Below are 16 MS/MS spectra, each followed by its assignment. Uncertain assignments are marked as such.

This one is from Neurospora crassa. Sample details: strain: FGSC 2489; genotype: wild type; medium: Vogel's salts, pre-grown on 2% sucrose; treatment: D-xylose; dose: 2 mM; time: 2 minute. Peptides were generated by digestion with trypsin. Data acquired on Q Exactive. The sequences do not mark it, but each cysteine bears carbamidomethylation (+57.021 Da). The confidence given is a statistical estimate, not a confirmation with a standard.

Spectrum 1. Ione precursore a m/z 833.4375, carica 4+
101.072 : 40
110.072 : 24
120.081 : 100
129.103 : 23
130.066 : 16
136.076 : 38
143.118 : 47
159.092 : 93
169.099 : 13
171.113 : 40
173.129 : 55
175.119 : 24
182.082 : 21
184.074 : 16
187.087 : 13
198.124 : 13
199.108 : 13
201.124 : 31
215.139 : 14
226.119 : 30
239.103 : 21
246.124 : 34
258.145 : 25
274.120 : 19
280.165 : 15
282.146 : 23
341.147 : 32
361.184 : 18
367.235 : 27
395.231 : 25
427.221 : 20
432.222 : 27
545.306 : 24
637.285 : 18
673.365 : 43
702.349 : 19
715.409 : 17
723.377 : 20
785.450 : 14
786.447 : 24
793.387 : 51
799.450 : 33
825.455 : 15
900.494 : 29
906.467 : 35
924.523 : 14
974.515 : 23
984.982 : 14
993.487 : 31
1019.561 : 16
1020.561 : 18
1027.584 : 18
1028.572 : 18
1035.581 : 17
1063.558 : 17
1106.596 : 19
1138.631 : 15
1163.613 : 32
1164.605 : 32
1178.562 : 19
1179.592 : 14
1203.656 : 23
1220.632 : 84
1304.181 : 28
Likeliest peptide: SLQPPSIPAPGQ(deam)RPIFAPAPQDYNIQLAGER via the M+1 peak, probability 0.40; SLQ(deam)PPSIPAPGQRPIFAPAPQDYNIQLAGER via the M+1 peak, probability 0.25; SLQPPSIPAPGQRPIFAPAPQDYNIQLAGER via the M+2 peak, probability 0.20; SLQPPSIPAPGQRPIFAPAPQ(deam)DYNIQLAGER via the M+1 peak, probability 0.05
Either deamidation, or the instrument picked a heavier isotope.
From protein: RNA binding effector protein Scp160 (NCU03897, V5IM50)
Ion assignments, assuming the first:
175.119	y1
361.184	y3
432.222	y4
545.306	y5
673.365	y6
786.447	y7
900.494	y8
1063.558	y9
702.349	y12 2+
1304.181	y24 2+
201.124	b2
173.129	a2
226.119	internal APG
282.146	internal PPS
341.147	internal PQD
395.231	internal PPSI
101.072	imm Q
120.081	imm F
136.076	imm Y

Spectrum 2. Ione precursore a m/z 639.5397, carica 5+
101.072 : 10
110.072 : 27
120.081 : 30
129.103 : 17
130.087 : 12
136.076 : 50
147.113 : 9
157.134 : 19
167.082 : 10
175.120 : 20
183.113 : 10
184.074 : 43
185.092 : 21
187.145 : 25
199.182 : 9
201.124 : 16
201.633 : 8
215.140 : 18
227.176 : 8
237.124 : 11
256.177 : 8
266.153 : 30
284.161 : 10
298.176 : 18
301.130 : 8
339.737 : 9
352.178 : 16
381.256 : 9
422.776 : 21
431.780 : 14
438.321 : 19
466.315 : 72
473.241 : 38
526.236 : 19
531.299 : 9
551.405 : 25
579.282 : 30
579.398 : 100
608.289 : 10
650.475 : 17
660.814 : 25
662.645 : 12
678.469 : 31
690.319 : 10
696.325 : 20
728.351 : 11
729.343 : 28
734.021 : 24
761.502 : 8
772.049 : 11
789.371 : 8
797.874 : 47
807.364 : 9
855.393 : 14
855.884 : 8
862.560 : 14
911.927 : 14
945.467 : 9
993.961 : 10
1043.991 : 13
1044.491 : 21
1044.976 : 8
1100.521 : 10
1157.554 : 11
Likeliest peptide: RVPIIVTTLLTYLDHHYPDLEGDEARR via the M+1 peak, probability 0.99
Molecular formula: C143H226N40O43
From protein: Rho-GTPase-activating protein 8 (NCU09537, Q7S2C4)
Ion assignments:
175.120	y1
201.633	y3 2+
531.299	y4
266.153	y4 2+
352.178	y6 2+
945.467	y8
473.241	y8 2+
1157.554	y10
579.282	y10 2+
660.814	y11 2+
729.343	y12 2+
797.874	y13 2+
855.393	y14 2+
911.927	y15 2+
608.289	y15 3+
662.645	y16 3+
1043.991	y17 2+
696.325	y17 3+
1100.521	y18 2+
734.021	y18 3+
256.177	b2
466.315	b4
579.398	b5
678.469	b6
339.737	b6 2+
120.081	b2-NH3 2+
761.502	b7-H2O
381.256	b7-H2O 2+
862.560	b8-H2O
431.780	b8-H2O 2+
438.321	a4
551.405	a5
650.475	a6
183.113	internal VT-H2O
187.145	internal TL-CO
199.182	internal II-CO
201.124	internal VT
215.140	internal TL
227.176	internal II
301.130	internal HY
110.072	imm H
136.076	imm Y
1044.491	y17 2+ isotope

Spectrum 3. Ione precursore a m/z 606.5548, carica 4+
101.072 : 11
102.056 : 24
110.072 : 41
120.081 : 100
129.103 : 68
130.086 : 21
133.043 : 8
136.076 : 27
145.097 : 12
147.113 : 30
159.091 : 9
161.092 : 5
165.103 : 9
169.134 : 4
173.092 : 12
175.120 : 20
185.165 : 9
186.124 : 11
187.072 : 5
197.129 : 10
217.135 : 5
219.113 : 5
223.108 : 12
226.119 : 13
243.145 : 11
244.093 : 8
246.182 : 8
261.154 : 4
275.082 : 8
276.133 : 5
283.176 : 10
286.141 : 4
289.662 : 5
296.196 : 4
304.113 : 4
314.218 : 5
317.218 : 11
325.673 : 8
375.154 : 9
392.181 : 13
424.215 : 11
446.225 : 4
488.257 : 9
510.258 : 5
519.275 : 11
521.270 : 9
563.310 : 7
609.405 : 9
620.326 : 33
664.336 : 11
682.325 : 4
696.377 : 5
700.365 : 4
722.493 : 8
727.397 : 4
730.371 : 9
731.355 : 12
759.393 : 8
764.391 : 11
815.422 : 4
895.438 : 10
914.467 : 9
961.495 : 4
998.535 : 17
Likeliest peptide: KGKPVVICNESDAEFQTSDAVK via the M+1 peak, probability 0.99
Molecular formula: C103H168N28O37S
From protein: glutamine--fructose-6-phosphate transaminase (isomerizing) (gfa1, Q7S0B7)
Ion assignments:
147.113	y1
246.182	y2
317.218	y3
519.275	y5
620.326	y6
895.438	y8
186.124	b2
314.218	b3
609.405	b6
722.493	b7
563.310	b10 2+
664.336	b12 2+
764.391	b14 2+
129.103	y1-H2O
130.086	y1-NH3
730.371	y7-H2O
731.355	y7-NH3
283.176	internal GKP
286.141	internal DAV
296.196	internal PVV
304.113	internal TSD
375.154	internal TSDA
101.072	imm Q
102.056	imm E
120.081	imm F
133.043	imm C(cam)

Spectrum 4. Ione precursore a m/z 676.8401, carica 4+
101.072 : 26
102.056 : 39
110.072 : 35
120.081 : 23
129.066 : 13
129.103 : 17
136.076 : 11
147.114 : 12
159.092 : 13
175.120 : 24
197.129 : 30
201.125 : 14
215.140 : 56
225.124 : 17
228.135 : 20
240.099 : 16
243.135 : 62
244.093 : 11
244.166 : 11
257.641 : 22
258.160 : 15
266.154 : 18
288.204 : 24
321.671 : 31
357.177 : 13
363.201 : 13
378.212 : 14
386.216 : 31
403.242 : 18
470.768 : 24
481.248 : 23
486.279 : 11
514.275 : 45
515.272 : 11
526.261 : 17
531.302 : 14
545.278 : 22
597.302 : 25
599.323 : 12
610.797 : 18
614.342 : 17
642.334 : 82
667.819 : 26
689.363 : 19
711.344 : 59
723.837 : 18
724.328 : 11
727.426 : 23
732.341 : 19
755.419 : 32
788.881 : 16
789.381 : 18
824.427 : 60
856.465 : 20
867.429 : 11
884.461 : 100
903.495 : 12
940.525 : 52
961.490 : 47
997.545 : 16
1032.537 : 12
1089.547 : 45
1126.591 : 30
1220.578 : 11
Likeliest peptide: RTQQQLELEIENMGAHLNAYTSR via the M+2 peak, probability 0.99
Molecular formula: C113H184N36O39S
From protein: Mitochondrial-processing peptidase subunit beta (pep, P11913)
Ion assignments:
175.120	y1
363.201	y3
526.261	y4
597.302	y5
711.344	y6
824.427	y7
961.490	y8
481.248	y8 2+
1089.547	y10
545.278	y10 2+
1220.578	y11
610.797	y11 2+
667.819	y12 2+
732.341	y13 2+
788.881	y14 2+
258.160	b2
386.216	b3
514.275	b4
257.641	b4 2+
642.334	b5
321.671	b5 2+
755.419	b6
378.212	b6 2+
884.461	b7
997.545	b8
1126.591	b9
867.429	b7-NH3
486.279	a4
614.342	a5
727.426	a6
856.465	a7
129.066	internal GA
215.140	internal LE-CO
225.124	internal LE-H2O
228.135	internal LN
243.135	internal LE
244.093	internal EN
357.177	internal IEN
101.072	imm Q
102.056	imm E
110.072	imm H
136.076	imm Y
789.381	y14 2+ isotope

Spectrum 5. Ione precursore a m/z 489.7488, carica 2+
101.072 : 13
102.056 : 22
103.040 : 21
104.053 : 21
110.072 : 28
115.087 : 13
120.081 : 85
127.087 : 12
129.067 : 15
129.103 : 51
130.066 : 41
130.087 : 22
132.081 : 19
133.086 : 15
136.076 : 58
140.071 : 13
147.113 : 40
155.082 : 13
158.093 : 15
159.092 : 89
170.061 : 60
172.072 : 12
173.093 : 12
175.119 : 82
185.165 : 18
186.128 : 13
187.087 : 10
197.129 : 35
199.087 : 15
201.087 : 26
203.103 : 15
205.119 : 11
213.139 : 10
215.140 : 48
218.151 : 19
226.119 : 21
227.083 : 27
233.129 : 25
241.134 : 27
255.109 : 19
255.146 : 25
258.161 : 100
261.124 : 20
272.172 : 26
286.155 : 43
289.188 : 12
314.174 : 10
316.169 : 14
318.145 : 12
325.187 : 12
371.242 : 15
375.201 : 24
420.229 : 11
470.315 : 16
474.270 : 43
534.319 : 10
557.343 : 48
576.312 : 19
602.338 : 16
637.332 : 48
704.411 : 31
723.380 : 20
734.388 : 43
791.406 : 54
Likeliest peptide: WGPYVAER via the M+1 peak, probability 0.99
Molecular formula: C46H64N12O12
From protein: Mannosyl-oligosaccharide glucosidase (NCU01768, Q7RU87)
Ion assignments:
175.119	y1
375.201	y3
474.270	y4
637.332	y5
734.388	y6
791.406	y7
158.093	y1-NH3
286.155	y2-H2O
318.145	internal GPY
102.056	imm E
136.076	imm Y
159.092	imm W

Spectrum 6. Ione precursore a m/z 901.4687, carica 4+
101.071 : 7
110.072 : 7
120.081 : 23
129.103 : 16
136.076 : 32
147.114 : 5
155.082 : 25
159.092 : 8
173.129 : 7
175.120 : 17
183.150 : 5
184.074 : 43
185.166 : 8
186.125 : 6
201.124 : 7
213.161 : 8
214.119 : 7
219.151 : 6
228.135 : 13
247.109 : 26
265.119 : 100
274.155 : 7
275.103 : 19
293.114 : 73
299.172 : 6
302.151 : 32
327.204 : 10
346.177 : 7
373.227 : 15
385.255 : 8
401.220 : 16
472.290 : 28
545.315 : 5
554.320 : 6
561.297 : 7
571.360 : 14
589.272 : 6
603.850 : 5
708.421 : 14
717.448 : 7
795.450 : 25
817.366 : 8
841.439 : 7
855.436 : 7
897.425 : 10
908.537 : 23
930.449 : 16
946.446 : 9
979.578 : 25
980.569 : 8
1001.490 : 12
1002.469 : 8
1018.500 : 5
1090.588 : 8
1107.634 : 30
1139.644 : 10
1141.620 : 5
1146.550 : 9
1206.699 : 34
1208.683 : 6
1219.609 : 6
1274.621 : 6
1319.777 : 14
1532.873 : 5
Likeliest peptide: EYVPGFVGMNNIKDNDYLNVIVQALSHVSPLR via the M+1 peak, probability 0.55; EYVPGFVGMNNIKDN(deam)DYLNVIVQALSHVSPLR, probability 0.15; EYVPGFVGMNNIKDNDYLN(deam)VIVQALSHVSPLR, probability 0.10; something else, probability 0.20
Either deamidation, or the instrument picked a heavier isotope.
From protein: U4/U6.U5 tri-snRNP-associated protein 2 (NCU09547, Q7S2B4)
Ion assignments, assuming the first:
175.120	y1
385.255	y3
472.290	y4
571.360	y5
708.421	y6
795.450	y7
908.537	y8
979.578	y9
1107.634	y10
554.320	y10 2+
1206.699	y11
603.850	y11 2+
1319.777	y12
293.114	b2
897.425	b16 2+
228.135	y4-NH3 2+
545.315	y10-H2O 2+
275.103	b2-H2O
265.119	a2
155.082	internal PG
173.129	internal LS-CO
185.166	internal VI-CO
186.125	internal NV-CO
201.124	internal LS
213.161	internal VI
214.119	internal NV
299.172	internal VQA
302.151	internal PGF
327.204	internal LNV
401.220	internal VPGF
101.071	imm Q
110.072	imm H
120.081	imm F
136.076	imm Y

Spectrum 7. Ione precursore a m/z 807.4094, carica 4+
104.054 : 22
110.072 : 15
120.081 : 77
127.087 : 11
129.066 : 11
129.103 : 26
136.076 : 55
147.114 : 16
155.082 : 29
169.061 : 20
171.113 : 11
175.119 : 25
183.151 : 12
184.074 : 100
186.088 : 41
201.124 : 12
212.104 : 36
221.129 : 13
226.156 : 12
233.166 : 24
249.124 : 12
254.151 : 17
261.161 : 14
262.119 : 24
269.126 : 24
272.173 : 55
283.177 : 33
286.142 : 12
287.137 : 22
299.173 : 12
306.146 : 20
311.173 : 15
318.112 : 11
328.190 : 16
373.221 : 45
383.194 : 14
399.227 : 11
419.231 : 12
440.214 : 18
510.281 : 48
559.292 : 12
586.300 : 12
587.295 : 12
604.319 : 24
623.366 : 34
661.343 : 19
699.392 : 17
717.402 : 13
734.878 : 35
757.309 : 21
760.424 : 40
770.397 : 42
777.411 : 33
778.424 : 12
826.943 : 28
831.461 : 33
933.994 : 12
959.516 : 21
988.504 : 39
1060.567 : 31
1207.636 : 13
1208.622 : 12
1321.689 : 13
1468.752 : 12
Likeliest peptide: GQTFGLIGPGVEMADVLAFNFTQAHLHTPR via the M+2 peak, probability 0.99
Molecular formula: C146H222N40O41S
From protein: Nitrite reductase [NAD(P)H] (nit-6, P38681)
Ion assignments:
175.119	y1
272.173	y2
373.221	y3
510.281	y4
623.366	y5
760.424	y6
831.461	y7
959.516	y8
1060.567	y9
1207.636	y10
1321.689	y11
661.343	y11 2+
1468.752	y12
734.878	y12 2+
770.397	y13 2+
826.943	y14 2+
933.994	y16 2+
186.088	b2
287.137	b3
604.319	b6
717.402	b7
169.061	b2-NH3
269.126	b3-H2O
586.300	b6-H2O
699.392	b7-H2O
127.087	internal GP-CO
155.082	internal GP
171.113	internal GL
212.104	internal GPG
221.129	internal TF-CO
249.124	internal TF
254.151	internal PGV
262.119	internal FN
286.142	internal GVE
306.146	internal TFG
311.173	internal GPGV
318.112	internal MAD
328.190	internal DVL
383.194	internal PGVE
399.227	internal ADVL
419.231	internal TFGL
104.054	imm M
110.072	imm H
120.081	imm F

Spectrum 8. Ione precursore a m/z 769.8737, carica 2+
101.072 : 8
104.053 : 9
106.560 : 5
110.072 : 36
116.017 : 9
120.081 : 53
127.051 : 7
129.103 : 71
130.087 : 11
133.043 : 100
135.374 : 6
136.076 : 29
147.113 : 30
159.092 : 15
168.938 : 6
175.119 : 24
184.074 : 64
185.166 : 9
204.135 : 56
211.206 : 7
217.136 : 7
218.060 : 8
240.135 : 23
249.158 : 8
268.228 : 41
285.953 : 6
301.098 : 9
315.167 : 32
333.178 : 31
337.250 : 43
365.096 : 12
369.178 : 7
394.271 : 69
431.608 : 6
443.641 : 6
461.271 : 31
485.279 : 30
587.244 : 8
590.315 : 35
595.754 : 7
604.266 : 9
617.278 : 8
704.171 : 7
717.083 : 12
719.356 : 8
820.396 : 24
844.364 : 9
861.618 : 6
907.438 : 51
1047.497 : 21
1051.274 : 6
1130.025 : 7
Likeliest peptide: (myr)-GCGM(ox)STEEKEGK, probability 0.85; something else, probability 0.15
Molecular formula: C64H111N15O24S2
From protein: Guanine nucleotide-binding protein alpha-1 subunit (gna-1, Q05425)
Ion assignments:
147.113	y1
204.135	y2
333.178	y3
461.271	y4
590.315	y5
907.438	y8
268.228	b1
485.279	b3
719.356	b5
820.396	b6
129.103	y1-H2O
130.087	y1-NH3
315.167	y3-H2O
1047.497	y10-CH4SO
365.096	internal CGM(ox)
104.053	imm M
133.043	imm C(cam)

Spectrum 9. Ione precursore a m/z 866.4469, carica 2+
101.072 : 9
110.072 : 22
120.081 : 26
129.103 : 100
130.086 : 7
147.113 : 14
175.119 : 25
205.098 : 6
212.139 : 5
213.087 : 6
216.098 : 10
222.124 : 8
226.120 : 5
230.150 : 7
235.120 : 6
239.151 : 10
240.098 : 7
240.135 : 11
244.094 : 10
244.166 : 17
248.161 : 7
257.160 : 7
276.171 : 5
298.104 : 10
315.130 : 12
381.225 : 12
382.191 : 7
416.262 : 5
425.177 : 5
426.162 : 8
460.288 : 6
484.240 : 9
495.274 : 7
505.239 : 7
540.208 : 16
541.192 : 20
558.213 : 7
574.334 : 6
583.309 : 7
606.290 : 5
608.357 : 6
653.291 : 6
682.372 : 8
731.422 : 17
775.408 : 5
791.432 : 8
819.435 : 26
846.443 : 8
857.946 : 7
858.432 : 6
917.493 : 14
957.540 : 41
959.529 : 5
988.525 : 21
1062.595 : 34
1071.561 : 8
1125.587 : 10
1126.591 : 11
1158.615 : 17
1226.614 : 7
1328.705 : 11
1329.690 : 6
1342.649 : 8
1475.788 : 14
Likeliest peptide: GGFKDTHAADLMAGALR via the M+1 peak, probability 0.90
Molecular formula: C74H119N23O23S
From protein: acetyl-CoA C-acyltransferase (NCU04796, Q7S6N9)
Ion assignments:
175.119	y1
416.262	y4
731.422	y7
846.443	y8
917.493	y9
988.525	y10
1125.587	y11
1226.614	y12
505.239	b5
606.290	b6
425.177	internal DTHA
110.072	imm H
120.081	imm F
1126.591	y11 isotope

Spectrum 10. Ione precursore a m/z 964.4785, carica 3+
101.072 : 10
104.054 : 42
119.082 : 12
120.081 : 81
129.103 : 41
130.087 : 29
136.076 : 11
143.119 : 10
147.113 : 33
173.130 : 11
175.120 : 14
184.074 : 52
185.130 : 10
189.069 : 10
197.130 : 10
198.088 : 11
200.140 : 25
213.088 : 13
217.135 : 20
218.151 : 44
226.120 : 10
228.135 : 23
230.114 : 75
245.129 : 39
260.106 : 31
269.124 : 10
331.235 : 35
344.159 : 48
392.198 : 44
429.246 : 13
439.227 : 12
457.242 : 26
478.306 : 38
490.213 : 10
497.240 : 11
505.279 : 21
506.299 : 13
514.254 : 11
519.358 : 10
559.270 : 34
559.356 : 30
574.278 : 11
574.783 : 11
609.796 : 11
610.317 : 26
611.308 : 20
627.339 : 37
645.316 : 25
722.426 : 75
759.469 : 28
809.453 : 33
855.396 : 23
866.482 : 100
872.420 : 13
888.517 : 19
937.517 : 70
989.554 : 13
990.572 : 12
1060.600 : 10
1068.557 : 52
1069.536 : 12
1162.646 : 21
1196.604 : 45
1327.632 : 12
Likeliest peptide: TQNLGINMFAGAASGIM(ox)GAMAGSPFFLAK via the M+2 peak, probability 0.98
Molecular formula: C128H201N33O37S3
From protein: Mitochondrial oxaloacetate transporter (NCU07884, Q7SB09)
Ion assignments:
147.113	y1
218.151	y2
331.235	y3
478.306	y4
722.426	y6
809.453	y7
866.482	y8
937.517	y9
1068.557	y10
1196.604	y12
230.114	b2
344.159	b3
457.242	b4
514.254	b5
627.339	b6
872.420	b8
129.103	y1-H2O
130.087	y1-NH3
200.140	y2-H2O
213.088	b2-NH3
439.227	b4-H2O
497.240	b5-NH3
610.317	b6-NH3
855.396	b8-NH3
429.246	a4
185.130	internal LA
217.135	internal PF-CO
228.135	internal NL
245.129	internal PF
260.106	internal GAM
392.198	internal PFF
505.279	internal PFFL
101.072	imm Q
104.054	imm M
120.081	imm F

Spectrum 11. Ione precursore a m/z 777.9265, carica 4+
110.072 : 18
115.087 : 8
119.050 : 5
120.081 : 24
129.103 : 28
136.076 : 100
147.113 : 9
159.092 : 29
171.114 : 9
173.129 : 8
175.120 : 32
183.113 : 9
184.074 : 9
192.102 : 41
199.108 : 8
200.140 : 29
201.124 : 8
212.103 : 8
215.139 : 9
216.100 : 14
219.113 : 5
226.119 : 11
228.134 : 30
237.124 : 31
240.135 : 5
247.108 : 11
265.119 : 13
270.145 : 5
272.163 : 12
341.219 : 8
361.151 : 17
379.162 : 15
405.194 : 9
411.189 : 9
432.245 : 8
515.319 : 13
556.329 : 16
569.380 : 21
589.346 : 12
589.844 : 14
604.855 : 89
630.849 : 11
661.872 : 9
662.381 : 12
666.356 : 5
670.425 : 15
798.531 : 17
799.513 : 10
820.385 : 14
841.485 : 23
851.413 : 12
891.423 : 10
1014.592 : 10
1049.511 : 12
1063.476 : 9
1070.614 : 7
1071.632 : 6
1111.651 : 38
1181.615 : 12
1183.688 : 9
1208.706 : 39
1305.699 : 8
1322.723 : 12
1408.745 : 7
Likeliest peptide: YTNLNLSERPVQASVINPPTDKTPALLR via the M+1 peak, probability 0.75; YTNLN(deam)LSERPVQASVINPPTDKTPALLR, probability 0.10; something else, probability 0.15
Either deamidation, or the instrument picked a heavier isotope.
From protein: DNA-directed RNA polymerase subunit (NCU07166, Q1K5X0)
Ion assignments, assuming the first:
175.120	y1
569.380	y5
670.425	y6
798.531	y7
1014.592	y9
1111.651	y10
556.329	y10 2+
1208.706	y11
604.855	y11 2+
661.872	y12 2+
265.119	b2
379.162	b3
1305.699	y12-NH3
247.108	b2-H2O
361.151	b3-H2O
237.124	a2
171.114	internal PT-CO
173.129	internal LS-CO
183.113	internal LS-H2O
199.108	internal PT
200.140	internal NL-CO
201.124	internal LS
212.103	internal NP
216.100	internal TN
228.134	internal NL
270.145	internal TPA
341.219	internal LNL
411.189	internal PPTD
136.076	imm Y

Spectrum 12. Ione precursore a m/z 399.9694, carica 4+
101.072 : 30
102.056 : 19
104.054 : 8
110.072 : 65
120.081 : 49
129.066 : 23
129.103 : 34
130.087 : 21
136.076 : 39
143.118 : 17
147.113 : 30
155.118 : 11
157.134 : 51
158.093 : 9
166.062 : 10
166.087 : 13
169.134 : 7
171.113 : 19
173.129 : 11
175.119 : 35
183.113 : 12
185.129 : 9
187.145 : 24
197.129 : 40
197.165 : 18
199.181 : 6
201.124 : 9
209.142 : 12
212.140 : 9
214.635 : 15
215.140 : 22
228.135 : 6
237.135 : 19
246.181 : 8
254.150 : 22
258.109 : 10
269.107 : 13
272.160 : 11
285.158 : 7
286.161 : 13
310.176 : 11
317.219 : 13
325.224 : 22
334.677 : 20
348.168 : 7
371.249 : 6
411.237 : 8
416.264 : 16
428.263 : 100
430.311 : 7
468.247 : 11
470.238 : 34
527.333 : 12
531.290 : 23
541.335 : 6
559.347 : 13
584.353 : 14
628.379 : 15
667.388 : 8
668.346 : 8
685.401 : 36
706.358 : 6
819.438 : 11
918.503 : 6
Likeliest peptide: ALGAEVHVLTHSAYK via the M+1 peak, probability 0.95
Molecular formula: C72H114N20O21
From protein: NADP-dependent alcohol dehydrogenase C (NCU04823, V5IN22)
Ion assignments:
147.113	y1
310.176	y2
468.247	y4
706.358	y6
819.438	y7
918.503	y8
185.129	b2
129.103	y1-H2O
130.087	y1-NH3
157.134	a2
258.109	internal GAE
102.056	imm E
110.072	imm H
136.076	imm Y

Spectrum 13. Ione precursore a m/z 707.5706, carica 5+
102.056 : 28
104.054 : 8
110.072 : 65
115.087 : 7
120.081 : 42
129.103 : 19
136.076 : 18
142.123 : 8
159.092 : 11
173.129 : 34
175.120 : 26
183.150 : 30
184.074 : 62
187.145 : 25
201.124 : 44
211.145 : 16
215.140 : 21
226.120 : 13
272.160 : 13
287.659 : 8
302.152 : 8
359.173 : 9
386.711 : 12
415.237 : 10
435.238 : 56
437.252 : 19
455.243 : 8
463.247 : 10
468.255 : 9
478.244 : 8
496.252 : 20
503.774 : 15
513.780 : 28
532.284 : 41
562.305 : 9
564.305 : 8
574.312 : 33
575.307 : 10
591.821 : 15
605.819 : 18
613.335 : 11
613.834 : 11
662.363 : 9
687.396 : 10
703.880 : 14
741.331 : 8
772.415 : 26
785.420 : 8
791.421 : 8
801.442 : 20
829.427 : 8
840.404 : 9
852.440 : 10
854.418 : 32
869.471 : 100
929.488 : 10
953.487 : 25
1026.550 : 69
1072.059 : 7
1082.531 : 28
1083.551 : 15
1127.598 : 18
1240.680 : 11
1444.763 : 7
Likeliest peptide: LTGSHPFNVEPPLTALFEHGFLTPQNLHYVR via the M+2 peak, probability 0.99
Molecular formula: C165H243N43O44
From protein: Nitrate reductase [NADPH] (nit-3, P08619)
Ion assignments:
175.120	y1
437.252	y3
574.312	y4
287.659	y4 2+
687.396	y5
801.442	y6
929.488	y7
1026.550	y8
513.780	y8 2+
1127.598	y9
564.305	y9 2+
1240.680	y10
1444.763	y12
791.421	y13 2+
1072.059	y18 2+
215.140	b2
272.160	b3
496.252	b5
854.418	b8
953.487	b9
1082.531	b10
478.244	b5-H2O
829.427	b16-NH3 2+
187.145	a2
468.255	a5
183.150	internal PL-CO
211.145	internal PL
226.120	internal PQ
359.173	internal PFN
455.243	internal HGFL
102.056	imm E
110.072	imm H
120.081	imm F
136.076	imm Y

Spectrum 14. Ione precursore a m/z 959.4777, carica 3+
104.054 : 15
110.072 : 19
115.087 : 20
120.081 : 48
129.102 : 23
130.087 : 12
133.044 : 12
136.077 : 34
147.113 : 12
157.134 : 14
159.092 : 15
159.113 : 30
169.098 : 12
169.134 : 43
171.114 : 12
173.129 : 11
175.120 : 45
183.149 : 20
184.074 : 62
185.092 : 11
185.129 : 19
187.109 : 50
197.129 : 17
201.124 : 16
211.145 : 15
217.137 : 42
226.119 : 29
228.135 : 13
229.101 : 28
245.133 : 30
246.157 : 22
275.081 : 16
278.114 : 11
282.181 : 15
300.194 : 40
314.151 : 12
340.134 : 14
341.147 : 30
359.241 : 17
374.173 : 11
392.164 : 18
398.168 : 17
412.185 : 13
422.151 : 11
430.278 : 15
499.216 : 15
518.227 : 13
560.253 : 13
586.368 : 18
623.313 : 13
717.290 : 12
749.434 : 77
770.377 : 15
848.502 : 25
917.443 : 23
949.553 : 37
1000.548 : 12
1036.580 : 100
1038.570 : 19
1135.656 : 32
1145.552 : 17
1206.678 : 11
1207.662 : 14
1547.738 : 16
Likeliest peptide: LMEPMYSVSMTGPQDAVSTVYNILAR via the M+3 peak, probability 0.85; something else, probability 0.15
Molecular formula: C125H201N31O40S3
From protein: U5 small nuclear ribonucleoprotein component (NCU02572, Q7SHP3)
Ion assignments:
175.120	y1
246.157	y2
359.241	y3
586.368	y5
749.434	y6
848.502	y7
949.553	y8
1036.580	y9
1135.656	y10
1206.678	y11
245.133	b2
374.173	b3
217.137	a2
341.147	internal PQD
392.164	internal PMY
398.168	internal GPQD
412.185	internal PQDA
104.054	imm M
136.077	imm Y

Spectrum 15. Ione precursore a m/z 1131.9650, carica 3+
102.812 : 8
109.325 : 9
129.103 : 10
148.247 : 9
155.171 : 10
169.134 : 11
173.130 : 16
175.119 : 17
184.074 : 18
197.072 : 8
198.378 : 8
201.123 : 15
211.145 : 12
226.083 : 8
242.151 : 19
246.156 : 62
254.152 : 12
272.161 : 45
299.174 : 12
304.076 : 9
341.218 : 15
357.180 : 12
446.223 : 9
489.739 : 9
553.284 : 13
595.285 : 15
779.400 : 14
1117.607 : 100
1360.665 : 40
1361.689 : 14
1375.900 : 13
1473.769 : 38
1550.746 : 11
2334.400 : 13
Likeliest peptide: QKEALLAAAAAANLEVLQLINEPVAAALAYDAR via the M+2 peak, probability 0.55; something else, probability 0.45
Ion assignments:
175.119	y1
246.156	y2
595.285	y5
779.400	y7
1117.607	y11
1360.665	y13
1473.769	y14
242.151	internal LQ
299.174	internal ANL
341.218	internal VLQ

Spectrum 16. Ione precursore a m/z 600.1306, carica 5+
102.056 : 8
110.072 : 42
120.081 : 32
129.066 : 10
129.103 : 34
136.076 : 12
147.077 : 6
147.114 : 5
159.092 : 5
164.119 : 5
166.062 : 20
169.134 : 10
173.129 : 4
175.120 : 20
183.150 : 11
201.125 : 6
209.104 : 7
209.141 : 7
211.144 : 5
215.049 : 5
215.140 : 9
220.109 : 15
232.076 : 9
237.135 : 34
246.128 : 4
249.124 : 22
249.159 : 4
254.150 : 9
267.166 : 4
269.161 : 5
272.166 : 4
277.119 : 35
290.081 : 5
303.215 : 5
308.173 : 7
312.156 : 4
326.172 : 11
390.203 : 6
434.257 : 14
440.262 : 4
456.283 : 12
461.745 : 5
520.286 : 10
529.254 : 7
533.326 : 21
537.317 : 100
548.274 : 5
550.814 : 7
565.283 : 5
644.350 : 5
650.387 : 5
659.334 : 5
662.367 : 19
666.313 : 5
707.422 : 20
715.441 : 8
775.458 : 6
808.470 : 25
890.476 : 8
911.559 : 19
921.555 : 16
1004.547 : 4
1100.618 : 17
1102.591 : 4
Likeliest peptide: VHACLYFIRPTGHTLKPLDIEVMKR via the M+2 peak, probability 0.90
Molecular formula: C136H220N38O34S2
From protein: Cell division control protein 12 (NCU03795, Q1K7H5)
Ion assignments:
175.120	y1
303.215	y2
434.257	y3
533.326	y4
267.166	y4 2+
662.367	y5
775.458	y6
890.476	y7
1100.618	y9
550.814	y9 2+
237.135	b2
308.173	b3
644.350	y5-H2O
209.141	a2
326.172	internal PLD
102.056	imm E
110.072	imm H
120.081	imm F
136.076	imm Y